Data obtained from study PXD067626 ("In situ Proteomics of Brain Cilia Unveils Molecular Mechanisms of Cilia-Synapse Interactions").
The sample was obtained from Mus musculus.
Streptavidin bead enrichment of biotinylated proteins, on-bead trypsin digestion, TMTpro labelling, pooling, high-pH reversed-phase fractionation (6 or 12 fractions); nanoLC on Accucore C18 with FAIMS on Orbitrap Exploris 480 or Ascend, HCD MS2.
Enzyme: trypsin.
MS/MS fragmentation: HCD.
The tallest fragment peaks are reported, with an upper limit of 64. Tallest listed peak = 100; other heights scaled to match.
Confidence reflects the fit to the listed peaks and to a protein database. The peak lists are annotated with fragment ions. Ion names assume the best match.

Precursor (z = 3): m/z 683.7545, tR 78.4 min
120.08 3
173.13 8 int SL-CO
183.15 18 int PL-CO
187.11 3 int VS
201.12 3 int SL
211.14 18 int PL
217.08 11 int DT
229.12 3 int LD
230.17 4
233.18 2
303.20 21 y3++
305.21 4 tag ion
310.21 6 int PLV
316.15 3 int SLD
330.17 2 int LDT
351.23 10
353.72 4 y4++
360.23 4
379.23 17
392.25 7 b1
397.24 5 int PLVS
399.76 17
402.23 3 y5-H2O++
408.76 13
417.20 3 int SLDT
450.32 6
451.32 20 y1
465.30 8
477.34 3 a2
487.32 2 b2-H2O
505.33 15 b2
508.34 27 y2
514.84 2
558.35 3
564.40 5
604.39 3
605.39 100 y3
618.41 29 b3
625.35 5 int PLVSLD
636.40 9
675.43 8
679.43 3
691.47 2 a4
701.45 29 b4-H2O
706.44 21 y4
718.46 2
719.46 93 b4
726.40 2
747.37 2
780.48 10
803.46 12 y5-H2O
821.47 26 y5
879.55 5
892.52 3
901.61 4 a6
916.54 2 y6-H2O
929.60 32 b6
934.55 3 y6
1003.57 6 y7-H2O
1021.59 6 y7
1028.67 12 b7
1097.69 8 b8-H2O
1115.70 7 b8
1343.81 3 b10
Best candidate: [TMTpro]-SILTPLVSLDTPGK[TMTpro]
Chance of being right: 0.99
Chemical formula: C81[13C]14H163N17[15N]4O27 | Precursor mass error: +1.9 ppm | Share of listed intensity explained: 81% | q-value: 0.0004 | Organism: Mus musculus